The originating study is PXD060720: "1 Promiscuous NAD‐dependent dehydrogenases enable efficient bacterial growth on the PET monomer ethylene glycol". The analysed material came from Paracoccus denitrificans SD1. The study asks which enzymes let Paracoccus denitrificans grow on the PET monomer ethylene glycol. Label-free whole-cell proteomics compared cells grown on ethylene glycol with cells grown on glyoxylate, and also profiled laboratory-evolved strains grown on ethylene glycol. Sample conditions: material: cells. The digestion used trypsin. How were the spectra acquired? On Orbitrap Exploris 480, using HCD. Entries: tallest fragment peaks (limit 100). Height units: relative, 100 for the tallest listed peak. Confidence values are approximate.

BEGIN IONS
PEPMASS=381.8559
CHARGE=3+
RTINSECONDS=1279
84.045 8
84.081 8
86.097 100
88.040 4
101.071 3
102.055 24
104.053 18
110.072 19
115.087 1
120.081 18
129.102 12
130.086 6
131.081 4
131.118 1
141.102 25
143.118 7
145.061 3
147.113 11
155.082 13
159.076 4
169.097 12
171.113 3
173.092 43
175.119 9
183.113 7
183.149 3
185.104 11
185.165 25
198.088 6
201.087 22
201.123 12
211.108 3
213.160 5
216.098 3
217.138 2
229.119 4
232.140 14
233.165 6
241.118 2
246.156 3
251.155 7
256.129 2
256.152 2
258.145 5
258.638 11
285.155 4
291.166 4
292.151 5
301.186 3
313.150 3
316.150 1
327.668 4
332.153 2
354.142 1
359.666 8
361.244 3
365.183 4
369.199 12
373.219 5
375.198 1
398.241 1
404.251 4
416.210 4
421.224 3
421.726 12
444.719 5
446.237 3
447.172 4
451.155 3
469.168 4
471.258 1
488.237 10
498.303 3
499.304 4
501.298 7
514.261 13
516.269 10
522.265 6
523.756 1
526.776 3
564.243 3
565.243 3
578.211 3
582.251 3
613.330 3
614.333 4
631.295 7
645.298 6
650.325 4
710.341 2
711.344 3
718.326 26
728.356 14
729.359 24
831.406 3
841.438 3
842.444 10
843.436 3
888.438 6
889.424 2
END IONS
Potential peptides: {"PASGLSDFHGR": "99%"}
Formula: C49H74N16O16; Explained intensity: 42%; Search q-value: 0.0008; Neutral mass: 1142.546 Da; Cleavage: one end was not made by the enzyme
Ion assignments: 86.097 [imm L/I] | 88.040 [imm D] | 110.072 [imm H] | 120.081 [imm F] | 141.102 [a2] | 169.097 [b2] | 175.119 [y1] | 185.104 [y3(2+)] | 198.088 [internal-ASG-18] | 216.098 [internal-ASG] | 232.140 [y2] | 256.129 [b3] | 258.145 [internal-SGL] | 258.638 [y4(2+)] | 285.155 [a4] | 313.150 [b4] | 316.150 [y5(2+)] | 359.666 [y6(2+)] | 369.199 [y3] | 416.210 [y7(2+)] | 444.719 [y8(2+)] | 488.237 [y9(2+)] | 516.269 [y4] | 523.756 [y10(2+)] | 631.295 [y5] | 718.326 [y6] | 831.406 [y7] | 888.438 [y8]